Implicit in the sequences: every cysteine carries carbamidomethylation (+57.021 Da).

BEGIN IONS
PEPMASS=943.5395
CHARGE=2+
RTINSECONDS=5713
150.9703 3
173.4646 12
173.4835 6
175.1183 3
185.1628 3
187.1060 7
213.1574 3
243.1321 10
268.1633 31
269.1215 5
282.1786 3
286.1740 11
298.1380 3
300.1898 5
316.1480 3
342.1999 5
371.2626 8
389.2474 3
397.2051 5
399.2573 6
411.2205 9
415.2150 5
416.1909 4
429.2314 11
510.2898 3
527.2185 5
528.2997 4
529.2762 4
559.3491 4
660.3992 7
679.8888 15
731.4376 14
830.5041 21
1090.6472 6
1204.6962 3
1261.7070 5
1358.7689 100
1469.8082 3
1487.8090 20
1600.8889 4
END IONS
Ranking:
1) VSVIEPGNFIVATGILTR - confident, 99%
Elemental formula: C86H144N22O25
Monoisotopic mass: 1885.0673 Da
Precursor error: -1.5 ppm
Cleavages seen: 13 of 17
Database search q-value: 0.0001
Order not shown by the fragments: V1-S2, F9-I10, G14-I15, L16-T17
Labelled peaks: 175.1183 -> y1 | 185.1628 -> VI-CO internal | 187.1060 -> b2 | 213.1574 -> VI internal | 243.1321 -> IE internal | 268.1633 -> b3-H2O | 269.1215 -> PGN internal | 282.1786 -> SVI-H2O internal | 286.1740 -> b3 | 300.1898 -> SVI internal | 342.1999 -> VIE internal | 371.2626 -> a4 | 389.2474 -> y3 | 397.2051 -> IEPG internal | 399.2573 -> b4 | 416.1909 -> PGNF internal | 429.2314 -> SVIE internal | 510.2898 -> b5-H2O | 528.2997 -> b5 | 529.2762 -> PGNFI internal | 559.3491 -> y5 | 660.3992 -> y6 | 679.8888 -> y13 2+ | 731.4376 -> y7 | 830.5041 -> y8 | 1090.6472 -> y10 | 1204.6962 -> y11 | 1261.7070 -> y12 | 1358.7689 -> y13 | 1469.8082 -> y14-H2O | 1487.8090 -> y14 | 1600.8889 -> y15

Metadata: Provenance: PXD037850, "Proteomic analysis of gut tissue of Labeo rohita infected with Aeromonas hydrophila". Organism(s): Labeo rohita. Sample conditions: material: intestine tissue; treatment: vehicle (PBS injection); time: 48 hours post infection. Digestion of the proteins employed trypsin. Fragment spectra were generated by HCD and measured on Orbitrap Fusion.